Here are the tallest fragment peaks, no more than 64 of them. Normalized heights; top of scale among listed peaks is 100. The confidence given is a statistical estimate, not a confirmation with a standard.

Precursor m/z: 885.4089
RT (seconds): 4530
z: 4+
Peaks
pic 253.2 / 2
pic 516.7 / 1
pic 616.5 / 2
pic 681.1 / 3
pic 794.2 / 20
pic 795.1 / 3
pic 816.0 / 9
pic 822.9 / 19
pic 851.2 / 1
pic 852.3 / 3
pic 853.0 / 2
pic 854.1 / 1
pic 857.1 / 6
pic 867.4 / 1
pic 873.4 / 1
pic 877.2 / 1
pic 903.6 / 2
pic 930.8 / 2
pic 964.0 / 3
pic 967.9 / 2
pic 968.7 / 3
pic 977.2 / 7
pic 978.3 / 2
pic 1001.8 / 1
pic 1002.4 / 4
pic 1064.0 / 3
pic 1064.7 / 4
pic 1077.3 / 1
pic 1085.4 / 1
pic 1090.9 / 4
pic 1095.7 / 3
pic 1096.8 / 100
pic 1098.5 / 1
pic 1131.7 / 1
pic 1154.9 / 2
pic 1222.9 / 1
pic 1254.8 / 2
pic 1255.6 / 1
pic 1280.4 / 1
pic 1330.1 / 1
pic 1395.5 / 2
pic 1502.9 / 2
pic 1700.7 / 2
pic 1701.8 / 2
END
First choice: DHPWDVMVDLYFYRDPEEAEKEEQGAIEK
Match probability: 99%
Modifications: none | Formula: C158H228N38O53S | Precursor error: +0.9 ppm | Share of listed intensity explained: 16% | Backbone bonds with an ion: 5 of 28 | Measured neutral mass: 3537.606 Da | Stretches of unproven order: D1-P3, W4-V6, M7-D9, L10-D15, P16-E17, E18-K29
Annotated peaks: 681.1 = y12 2+, 794.2 = y14 2+, 930.8 = y23 3+, 1064.0 = y26 3+, 1095.7 = b9, 977.2 = b15 2+

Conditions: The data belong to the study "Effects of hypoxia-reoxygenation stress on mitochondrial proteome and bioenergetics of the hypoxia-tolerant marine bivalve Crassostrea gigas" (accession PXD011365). The sample was taken from Magallana gigas. Sample details: material: gill mitochondria. For digestion, trypsin was used. Method used for fragmentation: CID. Expect fragment mass errors of up to 0.5 m/z.